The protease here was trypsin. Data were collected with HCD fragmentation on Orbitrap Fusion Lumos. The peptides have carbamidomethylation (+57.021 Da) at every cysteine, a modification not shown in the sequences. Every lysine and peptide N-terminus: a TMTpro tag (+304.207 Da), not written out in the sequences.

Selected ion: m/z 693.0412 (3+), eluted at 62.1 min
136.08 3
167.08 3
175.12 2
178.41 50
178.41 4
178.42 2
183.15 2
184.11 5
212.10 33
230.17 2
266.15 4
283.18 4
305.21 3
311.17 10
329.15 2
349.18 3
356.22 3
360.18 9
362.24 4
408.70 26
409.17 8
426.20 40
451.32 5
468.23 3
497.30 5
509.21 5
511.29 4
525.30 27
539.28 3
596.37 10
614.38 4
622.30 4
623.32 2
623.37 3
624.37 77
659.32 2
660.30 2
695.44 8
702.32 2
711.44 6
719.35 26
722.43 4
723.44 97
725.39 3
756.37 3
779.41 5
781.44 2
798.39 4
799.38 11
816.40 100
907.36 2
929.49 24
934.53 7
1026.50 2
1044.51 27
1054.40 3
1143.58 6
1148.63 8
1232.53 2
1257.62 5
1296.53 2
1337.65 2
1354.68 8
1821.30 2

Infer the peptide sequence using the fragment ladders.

The precursor sits at m/z 693.0412 with charge 3+, so the neutral mass is 2076.102 Da.

y fragments, read from the C-terminus, starting with one water and one proton (19.018):
y1 175.12: +156.10 = R
y3 349.18: +174.06 = a mass that would fit S + S
y4 509.21: +160.03 = C(+57.02)
y5 622.30: +113.09 = L/I
y6 719.35: +97.05 = P
y7 816.40: +97.05 = P
y8 929.49: +113.09 = L/I
y9 1044.51: +115.02 = D
y10 1143.58: +99.07 = V
y11 1257.62: +114.04 = N
y12 1354.68: +97.06 = P
Step from the final y ion to the whole peptide (MH+): 722.43 = an unresolved gap

b series from the N-terminal end, starting value H+ (1.007):
b1 362.24: +361.23 = G with the terminal +304.21
b2 525.30: +163.06 = Y
b3 624.37: +99.07 = V
b4 723.44: +99.07 = V
b6 934.53: +211.09 = a gap consistent with N + P
b8 1148.63: +214.10 = a gap consistent with D + V

Combined: GYVVPNVDLPPLC<174.06>R. These steps give only the mass of each gap. Leu and Ile weigh the same, so both are written L.

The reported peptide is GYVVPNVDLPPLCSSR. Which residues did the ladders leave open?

SS accounts for the 174.06 gap (calc. 174.064).
Calculated mass 2076.100 Da; observed 2076.102 Da.

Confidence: 99%
Fragment matches: y1 (175.12); y3 (349.18); y4 (509.21); y5 (622.30); y6 (719.35); y6++ (360.18); y7 (816.40); y7++ (408.70); y8 (929.49); y9 (1044.51); y10 (1143.58); y11 (1257.62); y12 (1354.68); b1 (362.24); b2 (525.30); b3 (624.37); b4 (723.44); b6 (934.53); b8 (1148.63); y6-NH3 (702.32); y7-H2O (798.39); y7-NH3 (799.38); y9-H2O (1026.50); y12-NH3 (1337.65); a2 (497.30); a3 (596.37); a4 (695.44); internal PN-CO (184.11); internal PN (212.10); internal VPN (311.17); internal NVD (329.15); internal PNVD (426.20); internal PPLC (468.23); internal PNVDL (539.28); Imm-Y (136.08); intact tag (305.21)